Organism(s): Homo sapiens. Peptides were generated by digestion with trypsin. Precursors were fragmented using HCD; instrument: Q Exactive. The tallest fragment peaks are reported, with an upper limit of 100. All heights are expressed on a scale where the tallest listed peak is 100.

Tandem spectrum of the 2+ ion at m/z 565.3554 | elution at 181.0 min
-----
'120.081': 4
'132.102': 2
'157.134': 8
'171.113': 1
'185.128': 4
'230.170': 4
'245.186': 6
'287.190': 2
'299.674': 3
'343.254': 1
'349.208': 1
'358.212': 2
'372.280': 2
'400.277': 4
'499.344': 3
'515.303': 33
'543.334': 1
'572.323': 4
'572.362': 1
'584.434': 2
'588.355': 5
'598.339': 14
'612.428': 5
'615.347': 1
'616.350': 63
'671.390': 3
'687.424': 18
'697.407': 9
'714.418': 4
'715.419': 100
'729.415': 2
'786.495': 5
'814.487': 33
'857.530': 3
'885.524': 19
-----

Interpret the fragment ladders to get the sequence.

Precursor at m/z 565.3554 and 2+, hence neutral mass 1128.696 Da.

b series, reading in from the N-terminus, initial value a proton (1.007):
b1 287.190: +286.183 = G with the terminal +229.16
b2 400.277: +113.087 = L/I
b3 515.303: +115.026 = D
b4 616.350: +101.047 = T
b5 715.419: +99.069 = V
b6 814.487: +99.068 = V
b7 885.524: +71.037 = A
(MH+ - H2O) less the final b ion: 226.17 = a mass that would fit L/I + L/I

Reading, N- to C-terminus: (+229.16)-GLDTVVA[226.17 Da] (unresolved stretches are given as masses). L is written for L/I.

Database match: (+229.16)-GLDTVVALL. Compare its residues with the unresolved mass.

226.17 = LL (calculated 226.168)
Its calculated mass is 1128.696 Da, and the precursor gives 1128.696.

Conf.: 0.99
Labelled peaks: 132.102 is y1, 157.134 is internal-AL-CO, 171.113 is internal-VA, 185.128 is internal-AL, 230.170 is intact tag, 245.186 is y2, 287.190 is b1, 372.280 is a2, 400.277 is b2, 515.303 is b3, 588.355 is a4, 598.339 is b4-H2O, 616.350 is b4, 687.424 is a5, 697.407 is b5-H2O, 715.419 is b5, 786.495 is a6, 814.487 is b6, 857.530 is a7, 885.524 is b7